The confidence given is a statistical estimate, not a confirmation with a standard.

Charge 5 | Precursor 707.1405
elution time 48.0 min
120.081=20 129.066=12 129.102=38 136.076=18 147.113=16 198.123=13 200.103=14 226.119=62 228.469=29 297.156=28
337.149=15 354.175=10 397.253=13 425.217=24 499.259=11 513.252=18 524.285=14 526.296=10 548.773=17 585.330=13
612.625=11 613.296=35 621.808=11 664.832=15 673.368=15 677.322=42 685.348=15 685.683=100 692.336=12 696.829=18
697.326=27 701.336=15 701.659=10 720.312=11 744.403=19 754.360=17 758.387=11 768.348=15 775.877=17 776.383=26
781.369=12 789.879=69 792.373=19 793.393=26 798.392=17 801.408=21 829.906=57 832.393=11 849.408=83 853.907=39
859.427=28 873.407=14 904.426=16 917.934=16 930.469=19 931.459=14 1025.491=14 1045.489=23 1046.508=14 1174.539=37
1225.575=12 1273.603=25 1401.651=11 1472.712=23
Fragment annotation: 120.08: F immonium, 129.10: y1-H2O, 147.11: y1, 198.12: internal QP-CO, 200.10: internal AQ, 226.12: internal QP, 297.16: internal PAQ, 354.18: internal QQP, 397.25: y3, 425.22: internal PAQQ, 513.25: b9++, 524.29: internal PQAQV, 526.30: y4, 548.77: b10++, 585.33: b5, 613.30: b11++, 673.37: y5, 677.32: b12++, 692.34: y12-H2O++, 696.83: b13-H2O++, 697.33: b13-NH3++, 701.34: y12++, 744.40: y6, 754.36: b14++, 781.37: b15-NH3++, 789.88: b15++, 792.37: y14-NH3++, 801.41: b7, 849.41: y15++, 853.91: b16++, 859.43: y7, 904.43: y16-H2O++, 917.93: b17++, 930.47: y8, 1025.49: b9, 1045.49: y9, 1174.54: y10, 1225.58: b11, 1273.60: y11, 1401.65: y12, 1472.71: y13
ID: LRTVDTDSHAEQGPAQQPQAQVEDADAFEHIK, 0.99
Modifications: none | Theoretical neutral mass: 3530.6662 Da | Precursor error: -0.0 ppm | Backbone bonds with an ion: 22 of 31 | Protein's organism: Homo sapiens | Precursor neutral mass: 3530.666 Da | Residues the ladder does not order: L1-D5, T6-D7, S8-H9, G13-P14, P18-Q19, H30-I31

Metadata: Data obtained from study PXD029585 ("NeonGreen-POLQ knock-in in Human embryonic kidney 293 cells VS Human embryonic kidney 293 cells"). The sample comes from Homo sapiens. Experimental condition: strain: HEK-293T; material: nuclear extract; extract: mNeonGreen-Trap immunoprecipitation. The peptides result from digestion with trypsin. For these measurements the instrument was Orbitrap Exploris 480 and fragmentation was done by HCD.